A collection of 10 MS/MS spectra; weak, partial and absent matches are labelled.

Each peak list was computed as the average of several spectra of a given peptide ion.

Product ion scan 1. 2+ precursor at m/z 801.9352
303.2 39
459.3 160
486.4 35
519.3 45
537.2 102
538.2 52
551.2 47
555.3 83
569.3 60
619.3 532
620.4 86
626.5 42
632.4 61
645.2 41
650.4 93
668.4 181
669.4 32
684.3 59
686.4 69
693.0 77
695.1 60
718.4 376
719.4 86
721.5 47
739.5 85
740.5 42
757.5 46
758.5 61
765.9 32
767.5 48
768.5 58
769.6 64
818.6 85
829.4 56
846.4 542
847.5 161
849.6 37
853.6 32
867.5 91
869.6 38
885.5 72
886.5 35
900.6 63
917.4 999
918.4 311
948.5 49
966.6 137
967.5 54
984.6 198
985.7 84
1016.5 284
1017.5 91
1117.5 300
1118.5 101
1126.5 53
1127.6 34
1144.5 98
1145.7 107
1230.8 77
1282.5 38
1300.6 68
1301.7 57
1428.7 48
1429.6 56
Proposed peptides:
#1 LSTALTVAQVC[Carbamidomethyl]GVQR: 0.99
Calculated monoisotopic mass: 1601.8559 Da
Source protein: Uncharacterized protein YciW (yciW, P76035)
Protein positions: 86-100
Taxon: Escherichia coli
Peaks accounted for:
303.2 39 y_2
459.3 160 y_4
486.4 35 b_5
519.3 45 ?
537.2 102 ?
538.2 52 ?
551.2 47 ?
555.3 83 ?
569.3 60 b_6-H2O
619.3 532 y_5
620.4 86 y_5 M+1
626.5 42 ?
632.4 61 ?
645.2 41 ?
650.4 93 ?
668.4 181 b_7-H2O
669.4 32 b_7-H2O M+1
684.3 59 ?
686.4 69 b_7
693.0 77 ?
695.1 60 ?
718.4 376 y_6
719.4 86 y_6 M+1
721.5 47 ?
739.5 85 b_8-H2O
740.5 42 b_8-H2O M+1
757.5 46 b_8
758.5 61 ?
765.9 32 ?
767.5 48 ?
768.5 58 ?
769.6 64 ?
818.6 85 ?
829.4 56 y_7-NH3
846.4 542 y_7
847.5 161 y_7 M+1
849.6 37 ?
853.6 32 ?
867.5 91 b_9-H2O
869.6 38 ?
885.5 72 b_9
886.5 35 b_9 M+1
900.6 63 ?
917.4 999 y_8
918.4 311 y_8 M+1
948.5 49 ?
966.6 137 b_10-H2O
967.5 54 ?
984.6 198 b_10
985.7 84 b_10 M+1
1016.5 284 y_9
1017.5 91 y_9 M+1
1117.5 300 y_10
1118.5 101 y_10 M+1
1126.5 53 b_11-H2O
1127.6 34 ?
1144.5 98 b_11
1145.7 107 ?
1230.8 77 y_11
1282.5 38 ?
1300.6 68 b_13
1301.7 57 ?
1428.7 48 b_14
1429.6 56 ?

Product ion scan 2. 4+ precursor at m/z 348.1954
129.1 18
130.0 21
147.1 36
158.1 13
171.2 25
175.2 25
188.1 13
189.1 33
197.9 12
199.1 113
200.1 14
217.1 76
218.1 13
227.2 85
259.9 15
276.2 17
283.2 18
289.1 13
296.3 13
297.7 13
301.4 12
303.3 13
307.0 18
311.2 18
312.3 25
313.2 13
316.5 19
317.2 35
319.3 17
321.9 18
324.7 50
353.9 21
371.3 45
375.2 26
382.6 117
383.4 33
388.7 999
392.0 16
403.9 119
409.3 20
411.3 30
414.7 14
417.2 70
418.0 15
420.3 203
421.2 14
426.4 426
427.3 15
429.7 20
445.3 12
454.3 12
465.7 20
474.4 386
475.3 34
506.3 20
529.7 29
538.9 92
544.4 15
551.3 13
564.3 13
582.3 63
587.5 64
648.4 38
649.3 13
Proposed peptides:
#1 ILSENGKPPAAHR: 0.99
Calculated monoisotopic mass: 1388.7524 Da
Source protein: Multicopper oxidase CueO (cueO, P36649)
Protein positions: 454-466
Taxon: Escherichia coli
Peaks accounted for:
129.1 18 ?
130.0 21 ?
147.1 36 ?
158.1 13 ?
171.2 25 ?
175.2 25 y_1
188.1 13 ?
189.1 33 ?
197.9 12 ?
199.1 113 a_2
200.1 14 ?
217.1 76 ?
218.1 13 ?
227.2 85 b_2
259.9 15 ?
276.2 17 ?
283.2 18 ?
289.1 13 ?
296.3 13 ?
297.7 13 ?
301.4 12 ?
303.3 13 ?
307.0 18 ?
311.2 18 ?
312.3 25 y_2
313.2 13 ?
316.5 19 ?
317.2 35 ?
319.3 17 ?
321.9 18 ?
324.7 50 y_6^2
353.9 21 ?
371.3 45 ?
375.2 26 ?
382.6 117 ?
383.4 33 ?
388.7 999 y_7^2 or y_11^3
392.0 16 ?
403.9 119 ?
409.3 20 ?
411.3 30 ?
414.7 14 ?
417.2 70 y_8^2
418.0 15 ?
420.3 203 b_8^2
421.2 14 ?
426.4 426 y_12^3
427.3 15 ?
429.7 20 ?
445.3 12 ?
454.3 12 ?
465.7 20 ?
474.4 386 y_9^2
475.3 34 ?
506.3 20 ?
529.7 29 ?
538.9 92 y_10^2
544.4 15 ?
551.3 13 ?
564.3 13 ?
582.3 63 y_11^2
587.5 64 ?
648.4 38 y_6
649.3 13 y_6 M+1

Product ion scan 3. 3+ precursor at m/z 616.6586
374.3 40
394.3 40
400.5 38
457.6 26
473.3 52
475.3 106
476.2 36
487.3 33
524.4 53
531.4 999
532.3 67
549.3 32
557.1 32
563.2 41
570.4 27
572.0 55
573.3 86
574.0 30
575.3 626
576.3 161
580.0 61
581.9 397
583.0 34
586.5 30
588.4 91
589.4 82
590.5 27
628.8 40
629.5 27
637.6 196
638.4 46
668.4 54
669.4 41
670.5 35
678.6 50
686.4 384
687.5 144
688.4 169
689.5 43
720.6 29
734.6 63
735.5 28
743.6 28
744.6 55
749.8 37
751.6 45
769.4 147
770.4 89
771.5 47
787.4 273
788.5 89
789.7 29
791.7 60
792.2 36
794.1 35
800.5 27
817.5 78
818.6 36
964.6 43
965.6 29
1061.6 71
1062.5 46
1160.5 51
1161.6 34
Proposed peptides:
#1 M[Oxidation]TNPLLTPFELPPFSK: 0.99
Calculated monoisotopic mass: 1846.9539 Da
Source protein: Oligopeptidase A (prlC, P27298)
Protein positions: 1-16
Taxon: Escherichia coli
Peaks accounted for:
374.3 40 ?
394.3 40 ?
400.5 38 ?
457.6 26 ?
473.3 52 ?
475.3 106 ?
476.2 36 ?
487.3 33 ?
524.4 53 ?
531.4 999 y_9^2
532.3 67 ?
549.3 32 ?
557.1 32 ?
563.2 41 ?
570.4 27 ?
572.0 55 ?
573.3 86 b_5
574.0 30 ?
575.3 626 y_5
576.3 161 y_5 M+1
580.0 61 ?
581.9 397 y_10^2
583.0 34 ?
586.5 30 ?
588.4 91 ?
589.4 82 ?
590.5 27 ?
628.8 40 ?
629.5 27 ?
637.6 196 b_11^2
638.4 46 ?
668.4 54 b_6-H2O
669.4 41 ?
670.5 35 ?
678.6 50 ?
686.4 384 b_6
687.5 144 b_6 M+1
688.4 169 y_6
689.5 43 y_6 M+1
720.6 29 ?
734.6 63 ?
735.5 28 ?
743.6 28 y_13^2
744.6 55 ?
749.8 37 ?
751.6 45 ?
769.4 147 b_7-H2O
770.4 89 ?
771.5 47 ?
787.4 273 b_7
788.5 89 b_7 M+1
789.7 29 ?
791.7 60 ?
792.2 36 ?
794.1 35 ?
800.5 27 ?
817.5 78 y_7
818.6 36 y_7 M+1
964.6 43 y_8
965.6 29 y_8 M+1
1061.6 71 y_9
1062.5 46 y_9 M+1
1160.5 51 b_10
1161.6 34 b_10 M+1

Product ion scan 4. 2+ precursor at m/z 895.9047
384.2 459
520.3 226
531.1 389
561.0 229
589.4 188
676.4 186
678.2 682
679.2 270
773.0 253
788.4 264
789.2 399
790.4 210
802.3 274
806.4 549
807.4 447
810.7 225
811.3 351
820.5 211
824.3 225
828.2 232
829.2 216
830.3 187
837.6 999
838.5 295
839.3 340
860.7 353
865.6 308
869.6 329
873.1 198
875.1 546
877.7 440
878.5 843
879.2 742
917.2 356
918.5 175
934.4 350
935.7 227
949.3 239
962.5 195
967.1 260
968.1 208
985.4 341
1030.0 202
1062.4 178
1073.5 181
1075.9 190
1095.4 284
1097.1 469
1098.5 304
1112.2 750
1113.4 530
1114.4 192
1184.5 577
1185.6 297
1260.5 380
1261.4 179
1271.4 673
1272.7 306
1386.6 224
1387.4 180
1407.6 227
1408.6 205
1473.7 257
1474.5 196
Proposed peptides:
#1 LGFSDSSYQQFFHEV: 0.99
Calculated monoisotopic mass: 1789.7948 Da
Source protein: Protein YffB (yffB, P24178)
Protein positions: 104-118
Taxon: Escherichia coli
Peaks accounted for:
384.2 459 y_3
520.3 226 b_5
531.1 389 y_4
561.0 229 ?
589.4 188 b_6-H2O
676.4 186 ?
678.2 682 y_5
679.2 270 y_5 M+1
773.0 253 b_13^2
788.4 264 y_6-H2O
789.2 399 ?
790.4 210 ?
802.3 274 ?
806.4 549 y_6
807.4 447 ?
810.7 225 ?
811.3 351 y_13^2
820.5 211 ?
824.3 225 ?
828.2 232 ?
829.2 216 ?
830.3 187 ?
837.6 999 b_14^2
838.5 295 ?
839.3 340 y_14^2 or b_8-H2O
860.7 353 ?
865.6 308 ?
869.6 329 ?
873.1 198 ?
875.1 546 ?
877.7 440 ?
878.5 843 ?
879.2 742 ?
917.2 356 ?
918.5 175 ?
934.4 350 y_7
935.7 227 ?
949.3 239 ?
962.5 195 ?
967.1 260 ?
968.1 208 ?
985.4 341 b_9
1030.0 202 ?
1062.4 178 ?
1073.5 181 ?
1075.9 190 ?
1095.4 284 b_10-H2O
1097.1 469 ?
1098.5 304 ?
1112.2 750 ?
1113.4 530 ?
1114.4 192 ?
1184.5 577 y_9
1185.6 297 y_9 M+1
1260.5 380 b_11
1261.4 179 b_11 M+1
1271.4 673 y_10
1272.7 306 ?
1386.6 224 y_11
1387.4 180 y_11 M+1
1407.6 227 b_12
1408.6 205 b_12 M+1
1473.7 257 y_12
1474.5 196 y_12 M+1

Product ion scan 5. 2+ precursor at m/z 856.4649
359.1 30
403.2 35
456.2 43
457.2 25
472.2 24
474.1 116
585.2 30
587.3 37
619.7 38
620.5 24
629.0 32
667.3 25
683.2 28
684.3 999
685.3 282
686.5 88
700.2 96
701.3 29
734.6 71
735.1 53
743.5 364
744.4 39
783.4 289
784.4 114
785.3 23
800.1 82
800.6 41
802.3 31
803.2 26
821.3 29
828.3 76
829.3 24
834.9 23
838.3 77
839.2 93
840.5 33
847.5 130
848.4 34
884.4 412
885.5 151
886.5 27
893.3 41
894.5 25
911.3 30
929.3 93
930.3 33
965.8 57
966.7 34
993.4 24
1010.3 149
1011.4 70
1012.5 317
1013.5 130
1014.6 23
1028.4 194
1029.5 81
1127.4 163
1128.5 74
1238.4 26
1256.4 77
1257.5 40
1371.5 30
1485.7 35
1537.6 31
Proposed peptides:
#1 IINDEDKTVPLAVER: 0.99
Calculated monoisotopic mass: 1710.9152 Da
Source protein: N-acetylmuramic acid 6-phosphate etherase (murQ, P76535)
Protein positions: 29-43
Taxon: Escherichia coli
Peaks accounted for:
359.1 30 ?
403.2 35 y_3
456.2 43 ?
457.2 25 ?
472.2 24 ?
474.1 116 y_4
585.2 30 b_5
587.3 37 y_5
619.7 38 ?
620.5 24 ?
629.0 32 ?
667.3 25 y_6-NH3
683.2 28 b_6-NH3
684.3 999 y_6
685.3 282 y_6 M+1
686.5 88 ?
700.2 96 b_6
701.3 29 b_6 M+1
734.6 71 ?
735.1 53 ?
743.5 364 y_13^2
744.4 39 ?
783.4 289 y_7
784.4 114 y_7 M+1
785.3 23 ?
800.1 82 y_14^2
800.6 41 ?
802.3 31 ?
803.2 26 ?
821.3 29 ?
828.3 76 b_7
829.3 24 b_7 M+1
834.9 23 ?
838.3 77 ?
839.2 93 ?
840.5 33 ?
847.5 130 parent-H2O^2
848.4 34 ?
884.4 412 y_8
885.5 151 y_8 M+1
886.5 27 ?
893.3 41 ?
894.5 25 ?
911.3 30 b_8-H2O
929.3 93 b_8
930.3 33 b_8 M+1
965.8 57 ?
966.7 34 ?
993.4 24 ?
1010.3 149 b_9-H2O
1011.4 70 ?
1012.5 317 y_9
1013.5 130 y_9 M+1
1014.6 23 ?
1028.4 194 b_9
1029.5 81 b_9 M+1
1127.4 163 y_10
1128.5 74 y_10 M+1
1238.4 26 ?
1256.4 77 ?
1257.5 40 ?
1371.5 30 ?
1485.7 35 y_13
1537.6 31 b_14

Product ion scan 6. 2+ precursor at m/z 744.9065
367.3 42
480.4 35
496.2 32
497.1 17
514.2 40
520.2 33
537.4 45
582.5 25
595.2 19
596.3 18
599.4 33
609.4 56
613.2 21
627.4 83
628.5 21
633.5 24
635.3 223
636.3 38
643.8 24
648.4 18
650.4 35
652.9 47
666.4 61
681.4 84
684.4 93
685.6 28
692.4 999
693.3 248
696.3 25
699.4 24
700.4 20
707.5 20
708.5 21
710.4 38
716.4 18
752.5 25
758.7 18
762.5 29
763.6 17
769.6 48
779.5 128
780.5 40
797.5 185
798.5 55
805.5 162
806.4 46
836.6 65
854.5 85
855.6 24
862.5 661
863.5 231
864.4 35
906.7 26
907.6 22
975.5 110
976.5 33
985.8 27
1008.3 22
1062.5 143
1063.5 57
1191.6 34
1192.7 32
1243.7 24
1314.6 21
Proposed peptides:
#1 LALESLGLGPYEAR: 0.99
Calculated monoisotopic mass: 1487.7984 Da
Source protein: Glutathione-regulated potassium-efflux system protein KefC (kefC, P03819)
Protein positions: 528-541
Taxon: Escherichia coli
Peaks accounted for:
367.3 42 ?
480.4 35 ?
496.2 32 b_5-H2O
497.1 17 ?
514.2 40 b_5
520.2 33 y_4-H2O
537.4 45 ?
582.5 25 ?
595.2 19 ?
596.3 18 ?
599.4 33 a_6
609.4 56 b_6-H2O
613.2 21 ?
627.4 83 b_6
628.5 21 b_6 M+1
633.5 24 ?
635.3 223 y_5
636.3 38 y_5 M+1
643.8 24 ?
648.4 18 ?
650.4 35 ?
652.9 47 y_12^2
666.4 61 b_7-H2O
681.4 84 ?
684.4 93 b_7
685.6 28 b_7 M+1
692.4 999 y_6
693.3 248 y_6 M+1
696.3 25 ?
699.4 24 ?
700.4 20 ?
707.5 20 ?
708.5 21 ?
710.4 38 ?
716.4 18 ?
752.5 25 ?
758.7 18 ?
762.5 29 ?
763.6 17 ?
769.6 48 ?
779.5 128 b_8-H2O
780.5 40 b_8-H2O M+1
797.5 185 b_8
798.5 55 b_8 M+1
805.5 162 y_7
806.4 46 y_7 M+1
836.6 65 b_9-H2O
854.5 85 b_9
855.6 24 b_9 M+1
862.5 661 y_8
863.5 231 y_8 M+1
864.4 35 ?
906.7 26 ?
907.6 22 ?
975.5 110 y_9
976.5 33 y_9 M+1
985.8 27 ?
1008.3 22 ?
1062.5 143 y_10
1063.5 57 y_10 M+1
1191.6 34 y_11
1192.7 32 y_11 M+1
1243.7 24 b_12
1314.6 21 b_13

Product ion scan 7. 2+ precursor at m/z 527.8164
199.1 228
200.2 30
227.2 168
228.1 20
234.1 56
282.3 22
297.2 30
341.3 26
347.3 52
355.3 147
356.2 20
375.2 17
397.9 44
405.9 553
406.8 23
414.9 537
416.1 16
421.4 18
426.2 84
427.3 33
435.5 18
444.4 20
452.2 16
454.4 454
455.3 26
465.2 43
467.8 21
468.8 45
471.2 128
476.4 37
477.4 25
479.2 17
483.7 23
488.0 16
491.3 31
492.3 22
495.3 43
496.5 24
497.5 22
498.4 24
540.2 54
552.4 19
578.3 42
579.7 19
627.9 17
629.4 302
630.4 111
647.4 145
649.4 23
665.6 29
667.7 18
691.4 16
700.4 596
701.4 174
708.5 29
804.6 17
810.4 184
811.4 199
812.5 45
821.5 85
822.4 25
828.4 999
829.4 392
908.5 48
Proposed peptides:
#1 LIQANPALSK: 0.99
Calculated monoisotopic mass: 1053.6182 Da
Source protein: Uncharacterized HTH-type transcriptional regulator YiaG (yiaG, P0A9V5)
Protein positions: 83-92
Taxon: Escherichia coli
Peaks accounted for:
199.1 228 a_2
200.2 30 ?
227.2 168 b_2
228.1 20 ?
234.1 56 y_2
282.3 22 ?
297.2 30 ?
341.3 26 ?
347.3 52 y_3
355.3 147 b_3
356.2 20 b_3 M+1
375.2 17 ?
397.9 44 ?
405.9 553 y_8-H2O^2
406.8 23 ?
414.9 537 y_8^2
416.1 16 ?
421.4 18 ?
426.2 84 b_4
427.3 33 b_4 M+1
435.5 18 ?
444.4 20 ?
452.2 16 ?
454.4 454 ?
455.3 26 ?
465.2 43 ?
467.8 21 ?
468.8 45 ?
471.2 128 y_9^2
476.4 37 ?
477.4 25 ?
479.2 17 ?
483.7 23 ?
488.0 16 ?
491.3 31 ?
492.3 22 ?
495.3 43 ?
496.5 24 ?
497.5 22 ?
498.4 24 ?
540.2 54 b_5
552.4 19 ?
578.3 42 ?
579.7 19 ?
627.9 17 ?
629.4 302 y_6
630.4 111 y_6 M+1
647.4 145 ?
649.4 23 ?
665.6 29 ?
667.7 18 ?
691.4 16 ?
700.4 596 y_7
701.4 174 y_7 M+1
708.5 29 b_7
804.6 17 ?
810.4 184 y_8-H2O
811.4 199 y_8-NH3
812.5 45 y_8-NH3 M+1
821.5 85 b_8
822.4 25 b_8 M+1
828.4 999 y_8
829.4 392 y_8 M+1
908.5 48 b_9

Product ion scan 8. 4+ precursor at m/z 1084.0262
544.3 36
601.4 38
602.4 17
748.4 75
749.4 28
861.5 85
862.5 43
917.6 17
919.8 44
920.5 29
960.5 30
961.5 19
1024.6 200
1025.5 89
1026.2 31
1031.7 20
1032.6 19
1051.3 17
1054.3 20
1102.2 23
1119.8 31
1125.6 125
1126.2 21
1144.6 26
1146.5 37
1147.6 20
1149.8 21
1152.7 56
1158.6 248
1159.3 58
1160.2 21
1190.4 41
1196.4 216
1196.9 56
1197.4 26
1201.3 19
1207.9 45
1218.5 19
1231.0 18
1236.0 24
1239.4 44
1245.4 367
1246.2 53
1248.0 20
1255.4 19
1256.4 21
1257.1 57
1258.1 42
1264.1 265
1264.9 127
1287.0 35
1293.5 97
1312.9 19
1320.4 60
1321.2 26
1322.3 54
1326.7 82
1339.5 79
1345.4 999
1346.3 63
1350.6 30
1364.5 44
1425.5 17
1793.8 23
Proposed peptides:
#1 ITTSHYDVGGAAIDNHGQPLPPATVEGC[Carbamidomethyl]EQADAVLFGSVGGPK: 0.99
Calculated monoisotopic mass: 4332.0757 Da
Source protein: 3-isopropylmalate dehydrogenase (leuB, P30125)
Protein positions: 38-80
Taxon: Escherichia coli
Peaks accounted for:
544.3 36 y_6
601.4 38 y_7
602.4 17 y_7 M+1
748.4 75 y_8
749.4 28 y_8 M+1
861.5 85 y_9
862.5 43 y_9 M+1
917.6 17 ?
919.8 44 ?
920.5 29 ?
960.5 30 ?
961.5 19 ?
1024.6 200 b_20^2
1025.5 89 ?
1026.2 31 ?
1031.7 20 ?
1032.6 19 ?
1051.3 17 ?
1054.3 20 ?
1102.2 23 ?
1119.8 31 ?
1125.6 125 b_33^3
1126.2 21 ?
1144.6 26 ?
1146.5 37 y_12
1147.6 20 y_12 M+1
1149.8 21 ?
1152.7 56 ?
1158.6 248 b_34^3
1159.3 58 ?
1160.2 21 ?
1190.4 41 ?
1196.4 216 b_35^3
1196.9 56 ?
1197.4 26 ?
1201.3 19 ?
1207.9 45 b_24^2
1218.5 19 ?
1231.0 18 ?
1236.0 24 ?
1239.4 44 ?
1245.4 367 b_36^3
1246.2 53 ?
1248.0 20 ?
1255.4 19 ?
1256.4 21 ?
1257.1 57 b_25^2
1258.1 42 ?
1264.1 265 b_37^3
1264.9 127 ?
1287.0 35 ?
1293.5 97 ?
1312.9 19 ?
1320.4 60 ?
1321.2 26 ?
1322.3 54 ?
1326.7 82 ?
1339.5 79 ?
1345.4 999 b_40^3 or y_14
1346.3 63 ?
1350.6 30 ?
1364.5 44 ?
1425.5 17 ?
1793.8 23 ?

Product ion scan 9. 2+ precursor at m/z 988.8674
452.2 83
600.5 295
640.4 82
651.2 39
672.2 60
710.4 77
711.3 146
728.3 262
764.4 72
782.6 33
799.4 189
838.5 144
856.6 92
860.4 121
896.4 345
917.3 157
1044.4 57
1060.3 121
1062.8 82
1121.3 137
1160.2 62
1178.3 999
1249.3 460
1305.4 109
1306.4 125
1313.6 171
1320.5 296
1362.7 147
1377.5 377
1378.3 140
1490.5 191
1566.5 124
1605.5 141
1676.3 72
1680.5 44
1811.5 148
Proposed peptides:
#1 NDAADLGAAGGM[Oxidation]GGMGGM[Oxidation]GGM[Oxidation]M: 0.50
#2 NDAADLGAAGGM[Oxidation]GGMGGM[Oxidation]GGMM[Oxidation]: 0.35
#3 NDAADLGAAGGM[Oxidation]GGM[Oxidation]GGMGGM[Oxidation]M: 0.05
#4 NDAADLGAAGGM[Oxidation]GGMGGMGGM[Oxidation]M[Oxidation]: 0.05
Same sequence; the site is what is uncertain.
Source protein: Chaperonin GroEL (groEL, P0A6F5)
Protein positions: 527-548
Taxon: Escherichia coli
Peaks accounted for under the best match:
452.2 83 ?
600.5 295 b_6
640.4 82 b_7-NH3
651.2 39 ?
672.2 60 y_7
710.4 77 b_8-H2O
711.3 146 b_8-NH3
728.3 262 b_8
764.4 72 ?
782.6 33 b_9-NH3
799.4 189 b_9
838.5 144 b_10-H2O
856.6 92 b_10
860.4 121 y_9
896.4 345 b_11-NH3
917.3 157 y_10
1044.4 57 ?
1060.3 121 b_12
1062.8 82 ?
1121.3 137 y_12
1160.2 62 y_13-H2O
1178.3 999 y_13
1249.3 460 y_14
1305.4 109 b_15
1306.4 125 ?
1313.6 171 ?
1320.5 296 y_15
1362.7 147 b_16
1377.5 377 y_16
1378.3 140 y_16 M+1
1490.5 191 y_17
1566.5 124 b_18
1605.5 141 y_18
1676.3 72 ?
1680.5 44 b_20
1811.5 148 ?

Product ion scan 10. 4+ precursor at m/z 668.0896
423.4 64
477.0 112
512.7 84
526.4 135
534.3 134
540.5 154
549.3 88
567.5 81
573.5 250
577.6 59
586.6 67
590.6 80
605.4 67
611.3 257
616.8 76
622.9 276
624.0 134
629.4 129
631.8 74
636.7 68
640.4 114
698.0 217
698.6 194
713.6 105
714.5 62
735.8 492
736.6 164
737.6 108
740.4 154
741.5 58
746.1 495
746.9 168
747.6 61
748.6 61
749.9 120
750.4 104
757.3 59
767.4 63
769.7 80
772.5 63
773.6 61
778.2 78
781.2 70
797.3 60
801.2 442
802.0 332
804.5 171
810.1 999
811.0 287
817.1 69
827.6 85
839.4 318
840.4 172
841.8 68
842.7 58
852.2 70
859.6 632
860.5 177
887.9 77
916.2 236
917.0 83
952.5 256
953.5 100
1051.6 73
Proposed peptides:
#1 KFFPGYVLVQM[Oxidation]VM[Oxidation]NDASWHLVR: 0.90
Calculated monoisotopic mass: 2668.3294 Da
Source protein: Transcription termination/antitermination protein NusG (nusG, P0AFG0)
Protein positions: 63-84
Taxon: Escherichia coli
Peaks accounted for:
423.4 64 b_3
477.0 112 b_8^2
512.7 84 ?
526.4 135 b_9^2
534.3 134 ?
540.5 154 ?
549.3 88 y_9^2 or a_5
567.5 81 ?
573.5 250 y_14^3
577.6 59 ?
586.6 67 ?
590.6 80 b_10^2
605.4 67 ?
611.3 257 ?
616.8 76 ?
622.9 276 y_10^2
624.0 134 ?
629.4 129 ?
631.8 74 ?
636.7 68 ?
640.4 114 ?
698.0 217 ?
698.6 194 y_17^3
713.6 105 b_12^2
714.5 62 ?
735.8 492 ?
736.6 164 ?
737.6 108 ?
740.4 154 b_6
741.5 58 b_6 M+1
746.1 495 y_12^2
746.9 168 ?
747.6 61 ?
748.6 61 ?
749.9 120 y_19^3
750.4 104 ?
757.3 59 ?
767.4 63 ?
769.7 80 ?
772.5 63 ?
773.6 61 ?
778.2 78 ?
781.2 70 ?
797.3 60 y_6
801.2 442 ?
802.0 332 ?
804.5 171 ?
810.1 999 y_13^2
811.0 287 ?
817.1 69 ?
827.6 85 ?
839.4 318 b_7
840.4 172 b_7 M+1
841.8 68 ?
842.7 58 ?
852.2 70 ?
859.6 632 y_14^2
860.5 177 ?
887.9 77 ?
916.2 236 y_15^2
917.0 83 ?
952.5 256 b_8
953.5 100 b_8 M+1
1051.6 73 b_9

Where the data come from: The sample material stems from Escherichia coli. Precursor fragmentation: CID. Fragment tolerance: 0.5 m/z.